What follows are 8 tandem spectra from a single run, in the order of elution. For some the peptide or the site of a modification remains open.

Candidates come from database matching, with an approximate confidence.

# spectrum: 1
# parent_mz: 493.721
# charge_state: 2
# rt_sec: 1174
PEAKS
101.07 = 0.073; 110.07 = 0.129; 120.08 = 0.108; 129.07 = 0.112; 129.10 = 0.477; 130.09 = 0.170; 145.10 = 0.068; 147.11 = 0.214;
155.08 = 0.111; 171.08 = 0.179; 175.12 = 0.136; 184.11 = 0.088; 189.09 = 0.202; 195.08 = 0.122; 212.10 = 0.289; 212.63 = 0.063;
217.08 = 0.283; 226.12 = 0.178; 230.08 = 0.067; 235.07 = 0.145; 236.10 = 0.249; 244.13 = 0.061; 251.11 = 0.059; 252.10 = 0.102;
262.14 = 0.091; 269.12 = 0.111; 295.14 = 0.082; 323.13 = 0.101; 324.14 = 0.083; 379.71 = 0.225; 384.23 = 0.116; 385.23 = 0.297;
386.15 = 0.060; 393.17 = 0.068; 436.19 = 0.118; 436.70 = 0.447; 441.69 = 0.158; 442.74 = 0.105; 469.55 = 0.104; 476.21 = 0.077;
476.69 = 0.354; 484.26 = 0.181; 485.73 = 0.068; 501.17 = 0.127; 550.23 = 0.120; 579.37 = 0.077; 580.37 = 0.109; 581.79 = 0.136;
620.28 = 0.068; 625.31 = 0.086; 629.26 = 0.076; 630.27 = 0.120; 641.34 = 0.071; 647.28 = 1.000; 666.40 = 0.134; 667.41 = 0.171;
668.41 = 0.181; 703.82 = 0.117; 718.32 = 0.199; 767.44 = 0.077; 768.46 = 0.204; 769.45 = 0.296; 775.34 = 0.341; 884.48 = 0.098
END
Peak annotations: {"y1-18": 129.10, "y1-17": 130.09, "y1": 147.11, "a2": 184.11, "b2-17": 195.08, "b2": 212.10, "int(PGA)": 226.12, "y2-18": 244.13, "b3-18": 251.11, "b3-17": 252.10, "y2": 262.14, "b3": 269.12, "b4-17": 323.13, "y5^2": 324.14, "int(PNC[Propionamide])": 386.15, "y3": 436.19, "y8^2": 436.70, "int(PNC[Propionamide]D)": 501.17, "y4": 550.23, "y5-18": 629.26, "y5": 647.28, "y6": 718.32, "y7": 775.34}
Best candidate: NPGAPNC[Propionamide]DK
Estimated confidence: 0.90
Other candidates: none
Measured neutral mass: 985.427 Da

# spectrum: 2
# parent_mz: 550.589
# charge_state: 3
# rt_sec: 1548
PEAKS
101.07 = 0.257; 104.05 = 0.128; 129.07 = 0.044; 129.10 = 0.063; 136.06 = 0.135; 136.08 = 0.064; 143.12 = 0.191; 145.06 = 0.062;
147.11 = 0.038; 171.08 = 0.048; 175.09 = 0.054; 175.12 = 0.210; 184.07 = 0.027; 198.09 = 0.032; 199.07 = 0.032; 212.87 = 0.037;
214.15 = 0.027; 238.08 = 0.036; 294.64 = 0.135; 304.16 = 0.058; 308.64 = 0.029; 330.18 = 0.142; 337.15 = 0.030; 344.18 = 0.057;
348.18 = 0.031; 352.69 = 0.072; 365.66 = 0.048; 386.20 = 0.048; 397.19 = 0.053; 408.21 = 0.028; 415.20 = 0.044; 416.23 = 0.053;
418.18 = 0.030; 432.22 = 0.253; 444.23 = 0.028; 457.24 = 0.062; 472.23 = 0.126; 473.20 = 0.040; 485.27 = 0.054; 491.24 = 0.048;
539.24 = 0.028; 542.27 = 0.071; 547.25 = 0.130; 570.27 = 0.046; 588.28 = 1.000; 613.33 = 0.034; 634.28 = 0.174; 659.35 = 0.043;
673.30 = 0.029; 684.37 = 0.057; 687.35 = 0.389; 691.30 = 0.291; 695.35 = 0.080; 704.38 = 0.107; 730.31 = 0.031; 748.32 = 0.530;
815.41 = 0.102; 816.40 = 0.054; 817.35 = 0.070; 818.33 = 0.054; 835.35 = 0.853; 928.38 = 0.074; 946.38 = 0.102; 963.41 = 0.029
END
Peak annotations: {"immonium Q": 101.07, "immonium M": 104.05, "int(AG)": 129.07, "int(SG)": 145.06, "a2": 175.09, "y1": 175.12, "int(AK[Methyl])": 214.15, "b6^2": 294.64, "y2": 304.16, "y5-18^2": 308.64, "y6-18^2": 337.15, "b7^2": 344.18, "y7-18^2": 365.66, "int(K[Methyl]AGD)": 386.20, "b8^2": 408.21, "y3-17": 415.20, "b4": 416.23, "y8^2": 418.18, "y3": 432.22, "y9-18^2": 473.20, "y4": 547.25, "b6-18": 570.27, "b6": 588.28, "y5": 634.28, "a7": 659.35, "b7": 687.35, "y6": 691.30, "y7-18": 730.31, "y7": 748.32, "b8": 815.41, "y8-18": 817.35, "y8-17": 818.33, "y8": 835.35, "y9-17": 946.38, "y9": 963.41}
Best candidate: MAK[Methyl]AGDVQSGGSDQER
Estimated confidence: 0.80
Other candidates: MAKAGD[Methyl]VQSGGSDQER (0.05)
The doubt is over which residue is modified.
Measured neutral mass: 1648.745 Da

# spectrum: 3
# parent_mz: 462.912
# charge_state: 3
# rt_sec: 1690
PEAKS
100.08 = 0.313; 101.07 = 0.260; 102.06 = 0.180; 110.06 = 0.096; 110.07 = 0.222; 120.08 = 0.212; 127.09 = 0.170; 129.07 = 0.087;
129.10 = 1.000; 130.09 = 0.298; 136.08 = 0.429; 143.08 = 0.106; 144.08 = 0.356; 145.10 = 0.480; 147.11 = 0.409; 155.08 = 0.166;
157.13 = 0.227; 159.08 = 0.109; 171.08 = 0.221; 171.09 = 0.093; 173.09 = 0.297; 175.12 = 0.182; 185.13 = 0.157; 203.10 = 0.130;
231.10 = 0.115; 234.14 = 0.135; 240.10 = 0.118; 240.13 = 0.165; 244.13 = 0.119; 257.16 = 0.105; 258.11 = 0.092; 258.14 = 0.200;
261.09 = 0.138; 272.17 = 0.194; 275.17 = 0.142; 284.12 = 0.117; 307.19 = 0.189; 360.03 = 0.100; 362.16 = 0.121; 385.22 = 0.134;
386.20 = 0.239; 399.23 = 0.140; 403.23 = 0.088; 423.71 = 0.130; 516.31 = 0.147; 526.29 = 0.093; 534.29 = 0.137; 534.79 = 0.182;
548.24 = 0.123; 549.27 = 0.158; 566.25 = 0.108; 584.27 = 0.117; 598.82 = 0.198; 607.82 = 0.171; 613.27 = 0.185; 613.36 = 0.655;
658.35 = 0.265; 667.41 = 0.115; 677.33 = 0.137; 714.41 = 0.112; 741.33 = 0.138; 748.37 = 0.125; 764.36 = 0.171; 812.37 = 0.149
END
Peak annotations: {"immonium Q": 101.07, "immonium E": 102.06, "y1-18": 129.10, "y1-17": 130.09, "a2": 145.10, "y1": 147.11, "b2-18": 155.08, "b2": 173.09, "y2-18": 257.16, "y2-17": 258.14, "y2": 275.17, "b3-18": 284.12, "y5^2": 307.19, "y3-18": 385.22, "y3-17": 386.20, "y3": 403.23, "y4": 516.31, "y9-18^2": 534.29, "y9-17^2": 534.79, "y10-18^2": 598.82, "y10^2": 607.82, "y5": 613.36, "y11^2": 658.35, "y6": 714.41}
Best candidate: ATEQDKTPLQQK
Estimated confidence: 0.99
Other candidates: none
Measured neutral mass: 1385.714 Da | Specificity: one end was not made by the enzyme

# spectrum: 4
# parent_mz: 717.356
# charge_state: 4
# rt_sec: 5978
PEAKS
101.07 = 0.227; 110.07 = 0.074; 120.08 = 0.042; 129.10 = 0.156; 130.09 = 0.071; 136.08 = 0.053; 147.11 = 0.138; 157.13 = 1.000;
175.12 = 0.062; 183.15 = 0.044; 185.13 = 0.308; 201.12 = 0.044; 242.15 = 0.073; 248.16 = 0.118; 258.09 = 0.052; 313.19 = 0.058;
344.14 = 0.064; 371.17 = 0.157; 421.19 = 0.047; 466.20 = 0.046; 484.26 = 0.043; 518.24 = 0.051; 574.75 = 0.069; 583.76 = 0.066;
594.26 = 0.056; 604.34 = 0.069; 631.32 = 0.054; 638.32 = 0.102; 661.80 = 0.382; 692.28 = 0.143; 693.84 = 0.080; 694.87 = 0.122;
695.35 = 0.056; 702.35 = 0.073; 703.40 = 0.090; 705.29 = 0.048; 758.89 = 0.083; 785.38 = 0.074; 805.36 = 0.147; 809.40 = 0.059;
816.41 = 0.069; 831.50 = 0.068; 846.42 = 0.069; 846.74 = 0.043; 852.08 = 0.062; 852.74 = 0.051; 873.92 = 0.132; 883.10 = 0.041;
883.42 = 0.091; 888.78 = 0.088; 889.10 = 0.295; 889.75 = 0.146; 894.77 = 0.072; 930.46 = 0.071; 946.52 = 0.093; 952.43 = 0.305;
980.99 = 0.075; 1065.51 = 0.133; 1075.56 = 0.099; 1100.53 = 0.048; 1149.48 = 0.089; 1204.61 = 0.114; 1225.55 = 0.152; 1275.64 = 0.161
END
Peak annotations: {"immonium Q": 101.07, "immonium H": 110.07, "y1-18": 129.10, "y1-17": 130.09, "y1": 147.11, "a2": 157.13, "b2": 185.13, "int(LQ)": 242.15, "y2": 248.16, "b3": 313.19, "int(LDD)": 344.14, "int(QEAH)": 466.20, "y5": 604.34, "y11^2": 638.32, "y12-17^2": 693.84, "y12^2": 702.35, "y6": 703.40, "y13^2": 758.89, "y20^3": 785.38, "y14^2": 816.41, "y7": 831.50, "y22^3": 852.08, "y15^2": 873.92, "y23^3": 894.77, "y16^2": 930.46, "y8": 946.52, "b17-17^2": 952.43, "y17^2": 980.99, "y9": 1075.56, "y19-17^2": 1100.53, "y10": 1204.61, "y11": 1275.64}
Best candidate: ALQEAHQQTLDDLQAEEDKVNT[Formyl]LTK
Estimated confidence: 0.80
Other candidates: ALQEAHQQTLDDLQAEEDKVNTLT[Formyl]K (0.05)
The doubt is over which residue is modified.
Measured neutral mass: 2865.395 Da

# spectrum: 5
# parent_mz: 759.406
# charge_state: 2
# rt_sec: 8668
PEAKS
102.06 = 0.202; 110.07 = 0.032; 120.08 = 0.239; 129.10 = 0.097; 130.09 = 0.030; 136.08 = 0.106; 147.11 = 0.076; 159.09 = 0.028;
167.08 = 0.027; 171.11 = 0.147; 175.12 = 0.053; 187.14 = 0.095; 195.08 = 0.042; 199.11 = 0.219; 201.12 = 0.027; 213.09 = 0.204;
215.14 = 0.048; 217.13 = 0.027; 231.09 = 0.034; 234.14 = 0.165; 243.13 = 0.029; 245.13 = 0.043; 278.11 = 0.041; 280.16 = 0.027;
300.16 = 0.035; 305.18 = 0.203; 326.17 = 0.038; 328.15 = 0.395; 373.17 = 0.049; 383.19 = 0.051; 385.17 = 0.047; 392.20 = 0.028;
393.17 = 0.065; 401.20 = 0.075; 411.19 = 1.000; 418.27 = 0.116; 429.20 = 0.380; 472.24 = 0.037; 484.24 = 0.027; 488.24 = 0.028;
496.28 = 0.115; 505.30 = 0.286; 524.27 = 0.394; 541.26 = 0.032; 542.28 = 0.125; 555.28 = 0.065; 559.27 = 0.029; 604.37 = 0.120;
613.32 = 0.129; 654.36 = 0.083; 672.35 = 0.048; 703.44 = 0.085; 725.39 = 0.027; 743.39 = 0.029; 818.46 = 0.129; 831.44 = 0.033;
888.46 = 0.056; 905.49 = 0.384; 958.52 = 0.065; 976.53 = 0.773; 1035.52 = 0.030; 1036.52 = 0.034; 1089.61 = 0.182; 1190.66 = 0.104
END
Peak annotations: {"immonium E": 102.06, "y1-18": 129.10, "y1-17": 130.09, "y1": 147.11, "a2": 171.11, "int(TI-28)": 187.14, "b2": 199.11, "int(SL)": 201.12, "int(ET-18)": 213.09, "int(TI)": 215.14, "int(ET)": 231.09, "y2": 234.14, "int(LE)": 243.13, "a3": 300.16, "y3": 305.18, "b3": 328.15, "int(ASDV)": 373.17, "a4": 401.20, "b4-18": 411.19, "y4": 418.27, "b4": 429.20, "y5": 505.30, "b5-18": 524.27, "b5": 542.28, "y6": 604.37, "b6": 613.32, "y7": 703.44, "y8": 818.46, "y9-17": 888.46, "y9": 905.49, "y10-18": 958.52, "y10": 976.53, "y11": 1089.61, "y12": 1190.66}
Best candidate: [Formyl]-GLETIASDVVSLASK
Estimated confidence: 0.90
Other candidates: none
Measured neutral mass: 1516.797 Da

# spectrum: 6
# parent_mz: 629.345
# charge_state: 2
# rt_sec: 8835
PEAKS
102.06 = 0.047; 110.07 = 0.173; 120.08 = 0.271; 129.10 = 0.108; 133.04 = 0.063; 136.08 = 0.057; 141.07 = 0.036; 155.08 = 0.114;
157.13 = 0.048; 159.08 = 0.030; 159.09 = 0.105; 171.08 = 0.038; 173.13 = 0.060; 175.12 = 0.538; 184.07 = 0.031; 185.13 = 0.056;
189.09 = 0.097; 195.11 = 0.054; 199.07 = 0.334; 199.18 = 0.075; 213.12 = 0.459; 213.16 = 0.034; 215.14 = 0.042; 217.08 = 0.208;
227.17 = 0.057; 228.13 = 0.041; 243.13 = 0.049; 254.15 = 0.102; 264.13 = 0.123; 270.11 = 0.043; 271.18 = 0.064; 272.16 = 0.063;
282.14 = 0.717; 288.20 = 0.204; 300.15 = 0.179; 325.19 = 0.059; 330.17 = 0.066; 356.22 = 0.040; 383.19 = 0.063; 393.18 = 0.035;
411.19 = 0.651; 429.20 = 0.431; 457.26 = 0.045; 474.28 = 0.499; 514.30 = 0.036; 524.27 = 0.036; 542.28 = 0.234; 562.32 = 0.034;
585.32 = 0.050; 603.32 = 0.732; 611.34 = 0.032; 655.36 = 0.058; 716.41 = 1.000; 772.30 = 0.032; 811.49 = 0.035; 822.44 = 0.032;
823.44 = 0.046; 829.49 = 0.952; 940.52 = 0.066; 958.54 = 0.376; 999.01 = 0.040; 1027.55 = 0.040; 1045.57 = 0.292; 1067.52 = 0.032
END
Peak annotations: {"immonium E": 102.06, "int(AS-18)": 141.07, "int(AS)": 159.08, "immonium W": 159.09, "y1": 175.12, "a2": 185.13, "int(SE-28)": 189.09, "b2-18": 195.11, "int(SE-18)": 199.07, "int(LL-28)": 199.18, "b2": 213.12, "int(EL-28)": 215.14, "int(SE)": 217.08, "int(LL)": 227.17, "int(EL)": 243.13, "y2-17": 271.18, "a3": 272.16, "b3-18": 282.14, "y2": 288.20, "b3": 300.15, "int(SEL)": 330.17, "int(ELL)": 356.22, "b4-18": 411.19, "b4": 429.20, "y3-17": 457.26, "y3": 474.28, "b5-18": 524.27, "b5": 542.28, "y4-18": 585.32, "y4": 603.32, "b6": 655.36, "y5": 716.41, "y6-18": 811.49, "y6": 829.49, "y7-18": 940.52, "y7": 958.54, "y8-18": 1027.55, "y8": 1045.57}
Best candidate: [Formyl]-LASELLEWIR
Estimated confidence: 0.90
Other candidates: none
Measured neutral mass: 1256.675 Da

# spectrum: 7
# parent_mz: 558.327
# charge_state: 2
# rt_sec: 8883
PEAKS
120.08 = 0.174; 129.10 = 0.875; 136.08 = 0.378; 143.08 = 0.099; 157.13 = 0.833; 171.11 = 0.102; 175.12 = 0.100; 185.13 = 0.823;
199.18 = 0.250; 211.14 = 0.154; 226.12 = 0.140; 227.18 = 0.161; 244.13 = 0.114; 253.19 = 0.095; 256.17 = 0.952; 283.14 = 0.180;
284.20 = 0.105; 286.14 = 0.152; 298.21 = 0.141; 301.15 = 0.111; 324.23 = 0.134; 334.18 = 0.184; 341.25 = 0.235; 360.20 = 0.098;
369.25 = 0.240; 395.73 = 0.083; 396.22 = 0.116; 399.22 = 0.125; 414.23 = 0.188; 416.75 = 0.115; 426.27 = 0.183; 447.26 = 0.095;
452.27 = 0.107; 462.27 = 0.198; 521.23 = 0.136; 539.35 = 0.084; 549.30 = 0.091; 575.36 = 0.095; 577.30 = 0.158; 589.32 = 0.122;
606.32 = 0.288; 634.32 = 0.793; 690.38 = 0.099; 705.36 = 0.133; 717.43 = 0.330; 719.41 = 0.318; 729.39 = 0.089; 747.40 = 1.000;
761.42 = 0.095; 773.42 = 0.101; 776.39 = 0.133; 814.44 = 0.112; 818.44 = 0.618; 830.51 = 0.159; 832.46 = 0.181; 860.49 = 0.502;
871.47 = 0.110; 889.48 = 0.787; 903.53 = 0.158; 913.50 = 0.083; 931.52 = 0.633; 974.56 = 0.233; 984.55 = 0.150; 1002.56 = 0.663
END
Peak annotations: no ion series assigned
Best candidate: no confident match
Measured neutral mass: 1114.639 Da

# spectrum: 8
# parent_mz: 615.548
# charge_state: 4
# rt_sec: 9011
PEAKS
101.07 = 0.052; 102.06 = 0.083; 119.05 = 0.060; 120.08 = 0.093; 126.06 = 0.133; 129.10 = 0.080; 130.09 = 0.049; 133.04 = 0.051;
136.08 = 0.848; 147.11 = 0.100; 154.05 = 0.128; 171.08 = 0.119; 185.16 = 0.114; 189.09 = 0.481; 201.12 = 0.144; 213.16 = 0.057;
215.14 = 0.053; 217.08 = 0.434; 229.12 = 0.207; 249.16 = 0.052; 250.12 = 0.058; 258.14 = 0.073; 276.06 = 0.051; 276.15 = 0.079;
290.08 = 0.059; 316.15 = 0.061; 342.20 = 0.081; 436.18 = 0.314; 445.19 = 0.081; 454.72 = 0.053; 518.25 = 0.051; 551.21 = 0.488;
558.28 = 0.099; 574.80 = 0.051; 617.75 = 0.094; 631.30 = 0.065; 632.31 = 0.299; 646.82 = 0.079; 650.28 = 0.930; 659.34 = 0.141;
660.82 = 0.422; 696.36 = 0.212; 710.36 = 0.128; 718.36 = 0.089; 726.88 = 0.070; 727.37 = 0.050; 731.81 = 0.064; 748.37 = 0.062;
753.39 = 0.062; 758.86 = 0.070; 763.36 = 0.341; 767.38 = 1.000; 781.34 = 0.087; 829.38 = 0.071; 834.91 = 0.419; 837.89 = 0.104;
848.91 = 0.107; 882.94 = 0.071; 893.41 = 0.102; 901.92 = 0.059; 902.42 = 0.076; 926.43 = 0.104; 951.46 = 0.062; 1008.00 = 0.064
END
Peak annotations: {"immonium Q": 101.07, "immonium E": 102.06, "y1-18": 129.10, "y1-17": 130.09, "immonium C(cam)": 133.04, "immonium Y": 136.08, "y1": 147.11, "int(LV-28)": 185.16, "a2": 189.09, "int(EV-28)": 201.12, "int(LV)": 213.16, "b2": 217.08, "int(EV)": 229.12, "y2-18": 258.14, "int(DC[Carbamidomethyl])": 276.06, "y2": 276.15, "int(C[Carbamidomethyl]E)": 290.08, "b3": 316.15, "int(VEL)": 342.20, "y3": 436.18, "b4": 445.19, "y4": 551.21, "b5": 558.28, "y5": 650.28, "y12^2": 731.81, "y6": 763.36, "y13^2": 781.34, "y14-17^2": 829.38, "y14^2": 837.89, "y15-17^2": 893.41, "y15^2": 901.92, "y15^2 13C": 902.42, "y7": 926.43, "y17^2": 1008.00}
Best candidate: SEVELVQIVIDGVNYLVDC[Carbamidomethyl]EK with a calcium ion in place of two protons (+37.947 Da); the site is not settled
Estimated confidence: 0.90
Other candidates: none
Measured neutral mass: 2458.163 Da

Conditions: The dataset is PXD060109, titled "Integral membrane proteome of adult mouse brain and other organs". The sample under study is from Mus musculus. Digestion: trypsin.